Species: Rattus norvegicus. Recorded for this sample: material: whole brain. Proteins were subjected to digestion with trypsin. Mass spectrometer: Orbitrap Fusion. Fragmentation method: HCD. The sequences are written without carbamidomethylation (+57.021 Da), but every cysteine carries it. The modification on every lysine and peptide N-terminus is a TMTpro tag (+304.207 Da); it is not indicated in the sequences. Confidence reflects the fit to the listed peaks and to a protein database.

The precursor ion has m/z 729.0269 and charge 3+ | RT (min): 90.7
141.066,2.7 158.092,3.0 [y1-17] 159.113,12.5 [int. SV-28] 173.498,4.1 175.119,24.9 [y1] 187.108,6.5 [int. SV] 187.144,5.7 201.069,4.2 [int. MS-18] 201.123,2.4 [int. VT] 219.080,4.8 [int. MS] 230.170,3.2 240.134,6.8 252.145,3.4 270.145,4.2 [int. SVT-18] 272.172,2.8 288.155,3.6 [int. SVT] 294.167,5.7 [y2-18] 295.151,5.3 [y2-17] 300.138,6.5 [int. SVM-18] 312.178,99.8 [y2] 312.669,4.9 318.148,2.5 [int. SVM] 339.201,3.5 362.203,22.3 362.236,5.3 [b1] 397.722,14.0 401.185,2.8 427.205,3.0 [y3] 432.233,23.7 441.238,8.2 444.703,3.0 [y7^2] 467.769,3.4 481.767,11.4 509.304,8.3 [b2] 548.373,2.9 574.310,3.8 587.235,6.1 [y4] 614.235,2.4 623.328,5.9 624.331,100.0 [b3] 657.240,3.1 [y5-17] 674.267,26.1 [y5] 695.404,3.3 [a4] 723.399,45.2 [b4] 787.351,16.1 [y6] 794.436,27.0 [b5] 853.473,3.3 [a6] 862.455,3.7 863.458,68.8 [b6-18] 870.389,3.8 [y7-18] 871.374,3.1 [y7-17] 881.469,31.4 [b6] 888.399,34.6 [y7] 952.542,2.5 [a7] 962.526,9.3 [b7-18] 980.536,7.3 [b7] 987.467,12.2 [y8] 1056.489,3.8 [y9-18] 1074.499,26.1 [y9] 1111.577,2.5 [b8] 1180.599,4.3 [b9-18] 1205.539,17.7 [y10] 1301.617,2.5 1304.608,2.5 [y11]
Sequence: GFDVASVMSVTLSCDHR [secure]
Mods: only the fixed ones; Theoretical neutral mass: 2184.0628 Da; Precursor mass error: -1.8 ppm; Share of listed intensity explained: 82%; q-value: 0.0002; Protein: Dihydrolipoyllysine-residue acetyltransferase component of pyruvate dehydrogenase complex, mitochondrial (Dlat, P08461); Neutral mass: 2184.059 Da